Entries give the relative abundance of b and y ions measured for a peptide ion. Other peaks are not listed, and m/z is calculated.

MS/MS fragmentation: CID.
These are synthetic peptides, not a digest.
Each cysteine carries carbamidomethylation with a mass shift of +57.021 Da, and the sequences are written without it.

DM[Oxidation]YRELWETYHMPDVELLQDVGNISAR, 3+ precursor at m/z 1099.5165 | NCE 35
- {333.19, 2.3} y3
- {446.27, 3.4} y4
- {505.72, 1.1} b7++
- {560.32, 4.6} y5
- {582.23, 1.1} b4
- {617.34, 21.8} y6
- {620.77, 4.6} b9++
- {657.85, 4.6} y12++
- {702.30, 2.3} b10++
- {707.39, 3.4} y13++
- {711.28, 4.6} b5
- {716.40, 26.4} y7
- {764.90, 4.6} y14++
- {770.83, 67.8} b11++
- {813.43, 11.5} y15++
- {824.36, 6.9} b6
- {831.43, 20.7} y8
- {836.35, 68.9} b12++
- {878.95, 6.9} y16++
- {884.88, 3.4} b13++
- {942.39, 31.0} b14++
- {947.48, 16.1} y17++
- {959.49, 31.0} y9
- {991.92, 12.6} b15++
- {1010.44, 18.4} b7
- {1029.01, 5.7} y18++
- {1056.45, 24.1} b16++
- {1072.57, 48.3} y10
- {1079.53, 31.0} y19++
- {1112.99, 8.0} b17++
- {1139.48, 8.0} b8
- {1144.05, 10.3} y20++
- {1169.53, 25.3} b18++
- {1185.66, 19.5} y11
- {1233.56, 19.5} b19++
- {1237.09, 4.6} y21++
- {1240.53, 8.0} b9
- {1291.07, 29.9} b20++
- {1293.64, 5.7} y22++
- {1314.70, 18.4} y12
- {1340.61, 24.1} b21++
- {1358.16, 3.4} y23++
- {1369.12, 8.0} b22++
- {1403.59, 40.2} b10
- {1413.77, 20.7} y13
- {1426.14, 5.7} b23++
- {1436.21, 2.3} y24++
- {1482.68, 6.9} b24++
- {1517.74, 3.4} y25++
- {1528.80, 4.6} y14
- {1540.65, 8.0} b11
- {1561.72, 3.4} b26++
- {1625.85, 100.0} y15
- {1671.69, 10.3} b12
- {1756.89, 12.6} y16
- {1893.95, 1.1} y17

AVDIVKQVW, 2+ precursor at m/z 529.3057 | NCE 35
- {171.11, 5.0} b2
- {205.10, 39.0} y1
- {286.14, 8.0} b3
- {304.17, 5.0} y2
- {330.20, 4.0} y5++
- {377.73, 2.0} b7++
- {399.22, 11.0} b4
- {427.26, 6.0} b8++
- {432.22, 2.0} y3
- {444.25, 2.0} y7++
- {493.79, 2.0} y8++
- {498.29, 12.0} b5
- {560.32, 13.0} y4
- {626.39, 2.0} b6
- {659.39, 24.0} y5
- {754.45, 8.0} b7
- {772.47, 5.0} y6
- {853.51, 100.0} b8
- {887.50, 24.0} y7

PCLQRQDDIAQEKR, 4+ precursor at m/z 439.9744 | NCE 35
- {152.11, 1.0} y2++
- {175.12, 8.0} y1
- {258.09, 12.0} b2
- {280.66, 5.0} y4++
- {303.21, 13.0} y2
- {316.18, 12.0} y5++
- {328.17, 4.0} b5++
- {368.19, 2.0} y9+++
- {371.17, 4.0} b3
- {372.72, 48.0} y6++
- {392.20, 5.0} b6++
- {430.24, 6.0} y7++
- {432.26, 27.0} y3
- {449.71, 4.0} b7++
- {462.91, 7.0} y11+++
- {487.75, 6.0} y8++
- {499.23, 6.0} b4
- {500.60, 77.0} y12+++
- {507.23, 51.0} b8++
- {528.26, 4.0} b13+++
- {551.78, 3.0} y9++
- {553.95, 100.0} y13+++
- {560.32, 55.0} y4
- {563.77, 19.0} b9++
- {599.29, 8.0} b10++
- {629.83, 2.0} y10++
- {631.35, 16.0} y5
- {655.33, 1.0} b5
- {663.32, 4.0} b11++
- {693.86, 5.0} y11++
- {727.84, 2.0} b12++
- {744.44, 1.0} y6

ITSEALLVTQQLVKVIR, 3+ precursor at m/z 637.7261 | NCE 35
- {215.14, 4.0} b2
- {492.32, 3.0} y8++
- {502.25, 2.0} b5
- {515.37, 2.0} y4
- {542.85, 10.0} y9++
- {592.38, 7.0} y10++
- {614.43, 2.0} y5
- {615.33, 4.0} b6
- {648.92, 13.0} y11++
- {705.46, 12.0} y12++
- {728.42, 2.0} b7
- {740.98, 11.0} y13++
- {805.50, 10.0} y14++
- {827.49, 2.0} b8
- {849.02, 100.0} y15++
- {899.54, 22.0} y16++